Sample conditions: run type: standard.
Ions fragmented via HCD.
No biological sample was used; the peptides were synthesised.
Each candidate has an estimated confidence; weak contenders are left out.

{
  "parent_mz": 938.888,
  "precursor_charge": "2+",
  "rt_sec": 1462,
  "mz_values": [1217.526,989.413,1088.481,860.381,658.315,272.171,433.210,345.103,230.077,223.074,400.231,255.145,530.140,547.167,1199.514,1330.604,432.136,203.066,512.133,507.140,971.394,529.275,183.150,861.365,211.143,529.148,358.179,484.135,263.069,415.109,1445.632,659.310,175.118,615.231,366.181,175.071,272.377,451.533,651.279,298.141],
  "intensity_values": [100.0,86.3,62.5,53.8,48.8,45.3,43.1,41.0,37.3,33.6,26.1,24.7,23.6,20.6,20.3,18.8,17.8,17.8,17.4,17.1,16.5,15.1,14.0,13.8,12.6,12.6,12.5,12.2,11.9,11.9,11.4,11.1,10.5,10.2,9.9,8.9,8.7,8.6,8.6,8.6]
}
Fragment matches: y_10 at 1217.526; y_8 at 989.413; y_9 at 1088.481; y_7 at 860.381; y_5 at 658.315; y_2 at 272.171; int DND at 345.103; int DN at 230.077; y_3 at 400.231; y_2-NH3 at 255.145; b_5-NH3 at 530.140; b_5 at 547.167; y_10-H2O at 1199.514; y_11 at 1330.604; b_4 at 432.136; b_2 at 203.066; y_8-H2O at 971.394; y_4 at 529.275; b_5-H2O at 529.148; b_4-NH3 at 415.109; y_12 at 1445.632; y_1 at 175.118; a_2 at 175.071
Putative peptide: SDNDDIEVESDEEQPR
Reliability: 0.99
Mods: none
Formula: C73H113N21O37
Intensity explained: 74%
Observed mass: 1875.761 Da